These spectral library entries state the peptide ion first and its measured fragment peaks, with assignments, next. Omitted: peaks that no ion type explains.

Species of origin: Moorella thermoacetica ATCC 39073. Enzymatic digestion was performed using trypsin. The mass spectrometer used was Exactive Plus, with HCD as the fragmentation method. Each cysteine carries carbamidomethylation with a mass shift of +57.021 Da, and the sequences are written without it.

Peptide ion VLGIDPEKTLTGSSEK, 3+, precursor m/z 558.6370
129.102 56 y1-H2O
130.086 17 y1-NH3
143.118 36 LG-CO internal
147.112 27 y1
171.112 19 LG internal
185.164 100 a2
199.108 9 PE-CO internal
201.123 18 ID-CO internal
213.159 30 b2
227.102 15 PE internal
229.117 16 ID internal
258.144 9 y2-H2O
270.179 11 b3
286.138 13 GID internal
355.198 9 PEK internal
363.187 7 y3
507.238 15 y5
531.274 8 y10-H2O++
579.804 10 y11-H2O++
588.808 69 y11++
608.288 23 y6
646.321 21 y12++
721.371 13 y7
731.378 73 y14++
787.917 27 y15++
804.404 9 y8-H2O
822.418 27 y8
950.512 17 y9
1176.609 23 y11
Confidence: high, 99%